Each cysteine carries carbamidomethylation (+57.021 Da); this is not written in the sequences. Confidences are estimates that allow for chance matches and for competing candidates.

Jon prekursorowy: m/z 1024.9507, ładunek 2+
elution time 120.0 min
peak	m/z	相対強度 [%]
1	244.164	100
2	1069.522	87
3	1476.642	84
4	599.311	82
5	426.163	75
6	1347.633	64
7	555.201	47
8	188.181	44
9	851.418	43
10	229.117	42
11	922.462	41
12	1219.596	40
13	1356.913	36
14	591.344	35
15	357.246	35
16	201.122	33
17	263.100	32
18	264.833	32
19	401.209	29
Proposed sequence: FDYFEDYFAMEYALPK (confidence 0.99)
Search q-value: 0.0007 | Source protein: Glutamyl aminopeptidase (Enpep, P16406) | Location: 322-337 | Termini: one end was not made by the enzyme | Residues the ladder does not order: F1-D2, D6-Y7, M10-E11, Y12-A13, P15-K16
Peak labels:
ion	m/z
y2	244.16
b2	263.10
y3	357.25
b3	426.16
int(DYFE)	555.20
y5	591.34
y7	851.42
y8	922.46
y9	1069.52
y11	1347.63
y12	1476.64

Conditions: Recorded for this sample: strain: C57BL/6J; material: feces; treatment: 20% casein protein diet. Cleaved with trypsin. Spectra were acquired by HCD fragmentation; the instrument was Q Exactive HF.